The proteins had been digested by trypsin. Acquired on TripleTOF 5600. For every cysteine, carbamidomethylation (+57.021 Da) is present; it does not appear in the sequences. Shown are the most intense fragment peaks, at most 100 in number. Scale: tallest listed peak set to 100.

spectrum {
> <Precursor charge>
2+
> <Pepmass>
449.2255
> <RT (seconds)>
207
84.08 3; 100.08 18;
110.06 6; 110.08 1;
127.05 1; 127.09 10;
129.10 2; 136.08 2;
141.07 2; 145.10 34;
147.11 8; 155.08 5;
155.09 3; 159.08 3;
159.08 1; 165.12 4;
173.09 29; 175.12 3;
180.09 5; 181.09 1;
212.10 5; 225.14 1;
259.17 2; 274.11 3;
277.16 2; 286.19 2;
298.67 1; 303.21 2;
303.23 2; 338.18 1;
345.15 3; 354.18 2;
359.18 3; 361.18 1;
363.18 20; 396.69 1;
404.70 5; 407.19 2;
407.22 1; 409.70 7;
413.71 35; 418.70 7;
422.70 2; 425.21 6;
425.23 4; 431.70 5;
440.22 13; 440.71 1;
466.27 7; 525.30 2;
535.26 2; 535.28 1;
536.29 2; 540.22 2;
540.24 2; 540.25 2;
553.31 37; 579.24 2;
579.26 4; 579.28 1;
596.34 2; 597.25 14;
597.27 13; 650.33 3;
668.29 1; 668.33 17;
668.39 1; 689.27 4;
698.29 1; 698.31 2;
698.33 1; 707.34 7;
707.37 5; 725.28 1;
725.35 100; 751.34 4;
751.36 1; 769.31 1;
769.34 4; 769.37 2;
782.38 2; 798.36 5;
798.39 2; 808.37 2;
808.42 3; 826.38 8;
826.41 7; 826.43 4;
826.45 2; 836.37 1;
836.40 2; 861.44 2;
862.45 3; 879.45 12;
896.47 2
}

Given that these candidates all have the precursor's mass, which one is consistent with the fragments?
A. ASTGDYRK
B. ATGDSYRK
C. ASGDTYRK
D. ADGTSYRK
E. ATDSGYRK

(B)
The counts of b and y ions that match are 7 for A, 12 for B, 7 for C, 8 for D and 9 for E.

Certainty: high, 99%
Assignments:
y1-H2O 129.10
immonium Y 136.08
int(TG-H2O) 141.07
a2 145.10
y1 147.11
b2-H2O 155.08
int(TG) 159.08
b2 173.09
b3-H2O 212.10
int(TGD) 274.11
y4 2+ 277.16
y2-NH3 286.19
y2 303.21
y6-H2O 2+ 354.18
y6 2+ 363.18
y7-H2O 2+ 404.70
y7 2+ 413.71
precursor-H2O 2+ 440.22
precursor-NH3 2+ 440.71
y3 466.27
y4-NH3 536.29
y4 553.31
y5-H2O 650.33
y5 668.33
y6-H2O 707.34
y6 725.35
b7 751.34
y7 826.41